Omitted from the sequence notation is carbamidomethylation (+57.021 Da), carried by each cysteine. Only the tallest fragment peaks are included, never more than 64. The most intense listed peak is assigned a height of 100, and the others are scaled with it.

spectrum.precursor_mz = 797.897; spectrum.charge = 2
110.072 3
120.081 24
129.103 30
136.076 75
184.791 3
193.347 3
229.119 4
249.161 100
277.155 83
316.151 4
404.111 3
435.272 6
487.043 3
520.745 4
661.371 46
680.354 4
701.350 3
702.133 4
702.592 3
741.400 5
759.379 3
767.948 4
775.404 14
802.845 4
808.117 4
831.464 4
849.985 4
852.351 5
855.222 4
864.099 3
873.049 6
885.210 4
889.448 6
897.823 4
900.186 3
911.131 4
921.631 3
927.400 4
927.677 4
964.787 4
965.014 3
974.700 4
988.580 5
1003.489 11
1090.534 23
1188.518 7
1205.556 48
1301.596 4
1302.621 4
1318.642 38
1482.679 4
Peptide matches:
* IYIDSNNNPERFL - near certain
Explained intensity: 75%
Protein: Clathrin heavy chain 1 (CLTC, Q00610)
Species: Homo sapiens
Measured neutral mass: 1593.779 Da
Annotation:
y3: 435.272
y5: 661.371
y6: 775.404
y7: 889.448
y8: 1003.489
y9: 1090.534
y10: 1205.556
y11: 1318.642
b2: 277.155
y10-NH3: 1188.518
y11-NH3: 1301.596
a2: 249.161
internal ID: 229.119
internal IDS: 316.151
F immonium: 120.081
Y immonium: 136.076

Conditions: The origin of the sample is Homo sapiens. Conditions of this sample: material: cells; extract: HLA class I bound peptides (immunoprecipitation); method: Q Exactive. For these spectra the fragmentation method was HCD.